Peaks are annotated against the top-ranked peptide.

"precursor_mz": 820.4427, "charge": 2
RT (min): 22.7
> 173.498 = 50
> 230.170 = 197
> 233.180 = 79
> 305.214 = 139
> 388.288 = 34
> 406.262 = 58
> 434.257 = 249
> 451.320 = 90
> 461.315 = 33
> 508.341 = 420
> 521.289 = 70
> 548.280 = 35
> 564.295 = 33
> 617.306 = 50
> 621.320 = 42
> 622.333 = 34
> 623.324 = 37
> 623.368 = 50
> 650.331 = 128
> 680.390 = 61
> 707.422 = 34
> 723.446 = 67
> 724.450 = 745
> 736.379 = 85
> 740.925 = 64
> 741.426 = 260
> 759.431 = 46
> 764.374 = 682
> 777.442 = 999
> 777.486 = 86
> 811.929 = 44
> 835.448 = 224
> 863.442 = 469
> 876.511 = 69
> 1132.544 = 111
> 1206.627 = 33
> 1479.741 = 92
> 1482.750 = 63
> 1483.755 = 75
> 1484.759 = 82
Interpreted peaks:
451.320,y1
508.341,y2
623.368,y3
680.390,y4
777.442,y5
876.511,y6
1206.627,y9
434.257,b1
521.289,b2
650.331,b3
764.374,b4
863.442,b5
1132.544,b8
759.431,y5-H2O
406.262,a1
622.333,a3
736.379,a4
835.448,a5
811.929,prec-NH3²⁺
305.214,tag ion
Assignment: (+304.21)-ESENVPGDGK(+304.21)
How sure: firm
PTMs: a TMTpro tag on the N-terminus and a TMTpro tag on K10 | Molecular formula: C57[13C]14H116N14[15N]4O25 | Backbone bonds with an ion: 9 of 9 | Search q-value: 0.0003 | Protein's organism: Rattus norvegicus | Observed mass: 1638.871 Da

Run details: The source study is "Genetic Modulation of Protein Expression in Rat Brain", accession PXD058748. Species: Rattus norvegicus. Conditions of this sample: material: whole brain. Digestion enzyme: trypsin. Data were collected with HCD fragmentation on Orbitrap Fusion.